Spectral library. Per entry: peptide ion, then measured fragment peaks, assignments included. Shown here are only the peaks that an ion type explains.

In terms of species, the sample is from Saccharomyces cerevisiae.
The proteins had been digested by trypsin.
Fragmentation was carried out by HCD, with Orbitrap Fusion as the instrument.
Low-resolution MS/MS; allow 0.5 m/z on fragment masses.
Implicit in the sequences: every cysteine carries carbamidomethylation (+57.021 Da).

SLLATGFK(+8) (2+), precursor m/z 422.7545
120.04  5 [Imm-F]
137.11  6 [y1-H2O]
155.13  6 [y1]
173.05  100 [a2]
201.07  21 [b2]
286.11  2 [a3]
302.18  6 [y2]
359.20  11 [y3]
460.16  15 [y4]
461.15  3 [y4 isotope]
513.26  3 [y5-H2O]
531.23  21 [y5]
532.23  5 [y5 isotope]
626.34  2 [y6-H2O]
644.33  49 [y6]
645.32  17 [y6 isotope]
Confidence in the match: 0.99

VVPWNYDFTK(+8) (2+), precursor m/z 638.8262
120.03  8 [Imm-F]
136.02  4 [Imm-Y]
137.10  5 [y1-H2O]
155.09  6 [y1]
159.00  4 [Imm-W]
171.12  27 [a2]
199.08  12 [b2]
256.13  17 [y2]
398.18  4 [y6(2+)]
403.23  8 [y3]
518.16  4 [y4]
539.86  100 [y8(2+)]
681.25  5 [y5]
795.36  27 [y6]
796.43  10 [y6 isotope]
981.41  19 [y7]
982.40  8 [y7 isotope]
1078.50  19 [y8]
1079.45  12 [y8 isotope]
Confidence in the match: 0.99

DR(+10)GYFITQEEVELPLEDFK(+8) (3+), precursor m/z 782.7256
120.09  43 [Imm-F]
302.17  38 [y2]
435.15  32 [y7(2+)]
649.32  35 [b5]
756.39  86 [y6]
757.36  43 [y6 isotope]
762.28  69 [b6]
863.38  30 [b7]
869.49  39 [y7]
965.66  26 [b16(2+)]
998.47  41 [y8]
1102.48  100 [b9-H2O]
1103.53  52 [b9-H2O isotope]
Confidence in the match: 0.99

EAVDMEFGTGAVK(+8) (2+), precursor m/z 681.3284
155.02  32 [y1]
173.04  51 [a2]
183.08  45 [b2-H2O]
201.07  100 [b2]
254.11  35 [y2]
282.09  26 [b3-H2O]
382.20  18 [y4]
397.09  56 [b4-H2O]
398.11  18 [b4-H2O isotope]
415.13  15 [b4]
483.26  18 [y5]
540.25  50 [y6]
541.24  14 [y6 isotope]
687.42  90 [y7]
688.37  32 [y7 isotope]
816.43  70 [y8]
817.43  36 [y8 isotope]
947.48  55 [y9]
948.49  28 [y9 isotope]
1062.46  99 [y10]
1063.47  55 [y10 isotope]
1161.57  14 [y11]
Confidence in the match: 0.99

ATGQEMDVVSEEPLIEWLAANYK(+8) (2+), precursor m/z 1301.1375
136.12  39 [Imm-Y]
173.02  36 [b2]
318.13  48 [y2]
358.08  87 [b4]
432.26  49 [y3]
487.16  92 [b5]
503.20  65 [y4]
574.34  100 [y5]
575.25  48 [y5 isotope]
687.30  54 [y6]
733.27  68 [b7]
814.31  46 [b8-H2O]
815.28  62 [b8-NH3]
832.34  63 [b8]
873.38  61 [y7]
1002.44  50 [y8]
1003.49  37 [y8 isotope]
Confidence in the match: 0.99